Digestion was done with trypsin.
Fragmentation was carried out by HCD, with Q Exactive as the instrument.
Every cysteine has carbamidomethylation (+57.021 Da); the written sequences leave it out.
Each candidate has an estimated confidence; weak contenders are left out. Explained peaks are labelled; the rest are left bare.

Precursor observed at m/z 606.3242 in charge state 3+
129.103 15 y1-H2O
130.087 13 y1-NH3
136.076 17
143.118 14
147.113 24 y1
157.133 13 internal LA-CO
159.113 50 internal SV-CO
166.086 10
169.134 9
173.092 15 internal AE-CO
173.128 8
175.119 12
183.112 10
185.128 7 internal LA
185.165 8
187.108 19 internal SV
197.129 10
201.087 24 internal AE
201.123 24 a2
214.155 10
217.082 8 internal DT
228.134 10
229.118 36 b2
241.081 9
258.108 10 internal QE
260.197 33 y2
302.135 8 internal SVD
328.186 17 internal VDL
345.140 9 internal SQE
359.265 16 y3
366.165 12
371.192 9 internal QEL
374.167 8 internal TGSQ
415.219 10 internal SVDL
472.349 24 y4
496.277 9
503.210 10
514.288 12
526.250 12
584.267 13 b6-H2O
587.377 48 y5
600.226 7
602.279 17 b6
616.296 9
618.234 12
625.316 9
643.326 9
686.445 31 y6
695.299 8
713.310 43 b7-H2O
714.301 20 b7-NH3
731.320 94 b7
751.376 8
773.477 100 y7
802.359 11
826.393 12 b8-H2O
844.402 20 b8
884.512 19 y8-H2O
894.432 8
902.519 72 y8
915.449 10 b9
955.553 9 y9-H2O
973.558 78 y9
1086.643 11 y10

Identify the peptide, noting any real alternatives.
1. IDTGSQELAESVDLVIK (confidence 99%)

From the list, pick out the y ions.
y1, y2, y3, y4, y5, y6, y7, y8, y9 and y10.

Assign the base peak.
At m/z 773.477: y7, corresponding to the last 7 residues (SVDLVIK), charge 1+.

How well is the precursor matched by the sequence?
Calc. m/z 606.3228, error +2.3 ppm.